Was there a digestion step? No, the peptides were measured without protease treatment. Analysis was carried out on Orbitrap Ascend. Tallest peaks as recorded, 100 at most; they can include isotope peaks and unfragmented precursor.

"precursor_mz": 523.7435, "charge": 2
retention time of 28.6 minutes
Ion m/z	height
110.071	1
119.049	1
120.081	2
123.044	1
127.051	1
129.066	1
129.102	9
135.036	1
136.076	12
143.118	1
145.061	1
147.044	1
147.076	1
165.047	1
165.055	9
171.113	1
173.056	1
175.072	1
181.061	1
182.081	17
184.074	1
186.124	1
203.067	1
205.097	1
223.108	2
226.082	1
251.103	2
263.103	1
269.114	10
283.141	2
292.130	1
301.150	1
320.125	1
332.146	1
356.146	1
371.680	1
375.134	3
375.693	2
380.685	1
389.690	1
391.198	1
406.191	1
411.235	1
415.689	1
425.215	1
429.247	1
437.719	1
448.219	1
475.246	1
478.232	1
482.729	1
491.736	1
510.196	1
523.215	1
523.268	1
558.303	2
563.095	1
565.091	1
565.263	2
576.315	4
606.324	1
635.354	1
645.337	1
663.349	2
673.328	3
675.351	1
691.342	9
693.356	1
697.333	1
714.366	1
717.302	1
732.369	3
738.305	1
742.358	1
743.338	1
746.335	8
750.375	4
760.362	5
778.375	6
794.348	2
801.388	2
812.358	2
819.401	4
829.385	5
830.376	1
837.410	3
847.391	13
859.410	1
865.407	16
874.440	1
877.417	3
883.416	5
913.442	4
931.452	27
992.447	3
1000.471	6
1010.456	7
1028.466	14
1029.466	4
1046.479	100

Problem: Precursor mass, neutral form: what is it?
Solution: 1045.472 Da. Working: subtract the proton mass 1.00728 from the m/z, then multiply by 2.

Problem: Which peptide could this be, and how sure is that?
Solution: {"DGKKFDSSY": "99%"}

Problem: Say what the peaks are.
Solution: [(182.081, "y1"), (269.114, "y2"), (356.146, "y3"), (746.335, "y6"), (437.719, "y7 2+"), (931.452, "y8"), (173.056, "b2"), (301.150, "b3"), (429.247, "b4"), (576.315, "b5"), (691.342, "b6"), (778.375, "b7"), (389.690, "b7 2+"), (865.407, "b8"), (251.103, "y2-H2O"), (913.442, "y8-H2O"), (283.141, "b3-H2O"), (411.235, "b4-H2O"), (558.303, "b5-H2O"), (673.328, "b6-H2O"), (760.362, "b7-H2O"), (380.685, "b7-H2O 2+"), (847.391, "b8-H2O"), (145.061, "a2"), (663.349, "a6"), (750.375, "a7"), (837.410, "a8"), (1046.479, "precursor"), (147.076, "internal SS-CO"), (175.072, "internal SS"), (186.124, "internal GK"), (203.067, "internal DS"), (263.103, "internal FD"), (391.198, "internal KFD"), (478.232, "internal KFDS"), (120.081, "F immonium"), (136.076, "Y immonium")]

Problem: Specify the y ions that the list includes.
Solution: y1, y2, y3, y6, y7 and y8.

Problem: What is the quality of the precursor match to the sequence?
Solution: The computed m/z is 523.7431; the error is therefore +0.8 ppm.

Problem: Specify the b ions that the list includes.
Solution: b2, b3, b4, b5, b6, b7 and b8.

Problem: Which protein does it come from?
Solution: Peptidyl-prolyl cis-trans isomerase FKBP10 (FKBP10, Q96AY3), residues 75 to 83.